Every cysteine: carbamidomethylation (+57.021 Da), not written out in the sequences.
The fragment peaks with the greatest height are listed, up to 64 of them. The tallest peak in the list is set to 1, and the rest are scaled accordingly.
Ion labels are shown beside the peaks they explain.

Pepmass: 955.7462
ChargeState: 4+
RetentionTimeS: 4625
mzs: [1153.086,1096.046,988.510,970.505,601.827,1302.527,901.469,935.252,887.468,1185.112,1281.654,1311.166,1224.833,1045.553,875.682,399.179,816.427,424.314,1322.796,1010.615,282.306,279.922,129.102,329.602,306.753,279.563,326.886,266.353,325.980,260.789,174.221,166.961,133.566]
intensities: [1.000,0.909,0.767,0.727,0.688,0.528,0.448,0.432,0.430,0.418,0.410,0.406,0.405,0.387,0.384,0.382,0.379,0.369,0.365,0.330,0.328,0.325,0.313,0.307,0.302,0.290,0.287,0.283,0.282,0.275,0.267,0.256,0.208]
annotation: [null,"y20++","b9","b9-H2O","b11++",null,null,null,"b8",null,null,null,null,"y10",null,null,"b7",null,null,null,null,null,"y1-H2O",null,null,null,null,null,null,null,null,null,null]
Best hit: KAM(+15.99)LQDIATLTGGTVISEEIGMELEKATLEDLGQAK
Chance of being right: 60%
Alternative assignments: nothing close
Precursor neutral mass: 3818.956 Da

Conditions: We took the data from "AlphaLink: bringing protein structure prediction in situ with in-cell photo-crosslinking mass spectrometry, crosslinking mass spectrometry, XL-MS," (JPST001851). The specimen is from Escherichia coli. Sample conditions: run type: fraction series; strain: K12; material: cells; treatment: photo-leucine labelling and in-cell UV crosslinking; dose: 0.75 mM photo-leucine; time: 22 h growth; medium: M9 minimal medium with 0.2% glucose; extract: membrane fraction, crosslinked peptides enriched by SCX and SEC; fraction: SCX20_SEC6. Protein digestion was performed with trypsin. Spectra from Orbitrap Fusion Lumos.